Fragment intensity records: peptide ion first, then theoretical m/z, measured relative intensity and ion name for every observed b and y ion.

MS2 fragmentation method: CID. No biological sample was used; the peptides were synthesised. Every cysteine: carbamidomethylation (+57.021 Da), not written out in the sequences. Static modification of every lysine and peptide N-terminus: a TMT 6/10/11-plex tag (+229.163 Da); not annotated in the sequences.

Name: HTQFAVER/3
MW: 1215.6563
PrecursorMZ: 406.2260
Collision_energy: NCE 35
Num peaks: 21
175.119 210 y1
184.118 40 b1++
234.642 220 b2++
237.637 20 y4++
298.671 649 b3++
304.162 120 y2
311.171 100 y5++
367.229 390 b1
372.206 390 b4++
375.201 40 y6++
403.230 20 y3
425.725 90 y7++
457.258 60 b6++
468.277 150 b2
474.267 709 y4
521.780 80 b7++
596.335 170 b3
621.336 999 y5
743.404 10 b4
749.394 30 y6
814.441 10 b5

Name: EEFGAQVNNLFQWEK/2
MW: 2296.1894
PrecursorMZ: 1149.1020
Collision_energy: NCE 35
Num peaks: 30
359.213 140 b1
376.276 230 y1
488.255 340 b2
505.318 260 y2
635.324 270 b3
691.398 599 y3
692.345 400 b4
763.382 430 b5
819.456 420 y4
891.441 999 b6
905.478 10 y13++
966.525 809 y5
969.999 10 y14++
990.509 599 b7
1079.609 310 y6
1104.552 390 b8
1193.652 350 y7
1218.595 380 b9
1307.695 809 y8
1331.679 529 b10
1406.763 529 y9
1478.748 480 b11
1534.822 330 y10
1605.859 180 y11
1606.806 539 b12
1662.880 370 y12
1792.886 180 b13
1809.948 300 y13
1921.928 350 b14
1938.991 140 y14

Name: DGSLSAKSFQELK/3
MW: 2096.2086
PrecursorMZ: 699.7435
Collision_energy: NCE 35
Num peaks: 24
345.197 290 b1
376.276 320 y1
402.219 40 b2
489.360 519 y2
490.784 180 y6++
559.335 260 b7++
602.335 290 b4
618.402 210 y3
669.413 120 y7++
676.385 310 b9++
689.367 80 b5
704.932 40 y8++
740.414 480 b10++
746.461 200 y4
748.448 340 y9++
760.404 90 b6
804.990 999 y10++
848.506 150 y11++
861.477 380 b12++
877.017 869 y12++
893.529 220 y5
980.561 230 y6
1117.662 20 b7
1204.694 10 b8

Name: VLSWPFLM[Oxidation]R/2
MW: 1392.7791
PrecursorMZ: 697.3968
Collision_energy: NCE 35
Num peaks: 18
322.154 20 y2
329.239 999 b1
340.183 10 y5++
435.238 30 y3
442.323 839 b2
476.739 20 y7++
529.355 659 b3
533.281 30 y8++
582.307 50 y4
679.360 659 y5
715.434 749 b4
812.487 20 b5
865.439 320 y6
952.471 619 y7
959.555 430 b6
1065.555 919 y8
1072.639 410 b7
1219.675 250 b8

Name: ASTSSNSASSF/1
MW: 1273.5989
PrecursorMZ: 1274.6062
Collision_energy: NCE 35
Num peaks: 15
388.239 60 b2
411.187 10 y4
489.287 190 b3
498.219 20 y5
576.319 220 b4
612.262 10 y6
663.351 260 b5
777.394 599 b6
786.326 20 y8
864.426 919 b7
887.374 50 y9
935.463 919 b8
974.406 90 y10
1022.495 999 b9
1109.527 779 b10

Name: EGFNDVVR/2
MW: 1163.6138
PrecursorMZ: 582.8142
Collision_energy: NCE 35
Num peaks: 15
175.119 110 y1
274.187 10 y2
359.213 100 b1
373.256 679 y3
375.201 30 y6++
416.234 30 b2
488.283 10 y4
563.303 60 b3
602.326 10 y5
677.346 50 b4
749.394 30 y6
792.373 999 b5
806.416 160 y7
891.441 260 b6
990.509 240 b7

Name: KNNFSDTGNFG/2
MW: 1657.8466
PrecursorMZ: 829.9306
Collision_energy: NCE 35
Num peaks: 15
525.311 30 b5++
582.824 999 b6++
587.428 40 b1
633.348 130 b7++
661.859 90 b8++
697.279 30 y7
701.471 50 b2
718.880 529 b9++
792.415 170 b10++
815.514 20 b3
962.582 50 b4
1049.614 40 b5
1164.641 80 b6
1265.689 20 b7
1322.710 20 b8

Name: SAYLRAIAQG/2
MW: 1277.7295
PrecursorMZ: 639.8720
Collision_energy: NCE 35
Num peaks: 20
204.098 20 y2
275.135 30 y3
317.202 120 b1
388.239 140 b2
410.748 280 b5++
446.256 150 y8++
459.256 40 y5
481.775 10 y9++
502.808 200 b7++
538.327 320 b8++
551.303 390 b3
602.356 999 b9++
615.357 120 y6
664.387 210 b4
728.441 140 y7
820.488 60 b5
891.525 300 b6
962.542 360 y9
1004.609 110 b7
1075.646 150 b8